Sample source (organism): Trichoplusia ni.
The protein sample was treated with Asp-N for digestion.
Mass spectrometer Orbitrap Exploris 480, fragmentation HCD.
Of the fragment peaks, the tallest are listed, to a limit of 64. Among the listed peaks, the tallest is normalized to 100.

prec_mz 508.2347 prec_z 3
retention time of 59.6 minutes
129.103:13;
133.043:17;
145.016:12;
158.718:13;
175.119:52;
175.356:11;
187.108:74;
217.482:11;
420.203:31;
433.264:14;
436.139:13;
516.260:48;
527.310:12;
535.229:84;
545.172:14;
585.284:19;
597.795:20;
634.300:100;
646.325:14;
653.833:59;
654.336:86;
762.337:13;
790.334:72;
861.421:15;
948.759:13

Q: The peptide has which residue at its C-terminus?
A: The residue is arginine (R).

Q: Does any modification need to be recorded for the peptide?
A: Yes. Modification list: carbamidomethylation on C5.

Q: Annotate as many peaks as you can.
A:
175.119  y_1
420.203  y_3
535.229  y_4
634.300  y_5
516.260  b_4
790.334  b_6
762.337  a_6
133.043  imm(C(cam))

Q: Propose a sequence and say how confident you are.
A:
1) DRIMC(cam)NVVDNMR	0.99